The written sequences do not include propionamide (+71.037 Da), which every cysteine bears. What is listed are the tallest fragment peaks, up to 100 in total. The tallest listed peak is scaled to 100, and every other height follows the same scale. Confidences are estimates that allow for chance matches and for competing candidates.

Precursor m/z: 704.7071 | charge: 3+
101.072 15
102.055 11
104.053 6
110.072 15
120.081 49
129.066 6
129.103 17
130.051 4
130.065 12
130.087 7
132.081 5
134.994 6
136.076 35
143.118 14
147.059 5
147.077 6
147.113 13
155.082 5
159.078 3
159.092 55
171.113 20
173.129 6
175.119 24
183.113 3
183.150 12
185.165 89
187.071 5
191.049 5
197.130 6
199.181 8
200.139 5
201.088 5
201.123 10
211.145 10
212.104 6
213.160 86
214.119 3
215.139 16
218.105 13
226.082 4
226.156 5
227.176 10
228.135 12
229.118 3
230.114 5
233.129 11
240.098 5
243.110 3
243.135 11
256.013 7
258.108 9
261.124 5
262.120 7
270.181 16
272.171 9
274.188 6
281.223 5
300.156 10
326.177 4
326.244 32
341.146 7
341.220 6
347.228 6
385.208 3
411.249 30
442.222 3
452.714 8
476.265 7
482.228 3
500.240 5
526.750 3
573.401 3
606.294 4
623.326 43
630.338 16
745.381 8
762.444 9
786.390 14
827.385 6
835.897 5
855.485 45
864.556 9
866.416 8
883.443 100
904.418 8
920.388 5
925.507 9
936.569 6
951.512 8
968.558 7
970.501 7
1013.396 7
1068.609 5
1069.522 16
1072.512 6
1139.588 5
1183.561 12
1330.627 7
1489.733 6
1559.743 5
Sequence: VLLVQGTAFNWPYPDHVR (99%)
Modifications: none | Theoretical neutral mass: 2111.0952 Da | Mass error: +2.0 ppm | Share of listed intensity explained: 58%
What each peak is: immonium Q at 101.072, immonium H at 110.072, immonium F at 120.081, immonium Y at 136.076, int. GT at 159.078, immonium W at 159.092, y1 at 175.119, a2 at 185.165, int. LL-CO at 199.181, int. VQ-CO at 200.139, int. GTA-H2O at 212.104, b2 at 213.160, int. LL at 227.176, int. VQ at 228.135, int. GTA at 230.114, int. PY-CO at 233.129, int. PY at 261.124, int. FN at 262.120, y2 at 274.188, b3 at 326.244, int. LVQ at 341.220, y3 at 411.249, y7²⁺ at 442.222, y8-NH3²⁺ at 526.750, y5-NH3 at 606.294, y5 at 623.326, y6 at 786.390, y14-NH3²⁺ at 835.897, y7-NH3 at 866.416, y7 at 883.443, y8 at 1069.522, y9 at 1183.561, y10 at 1330.627, y13 at 1559.743

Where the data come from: Protease for the digest: trypsin. Data were collected on Q Exactive.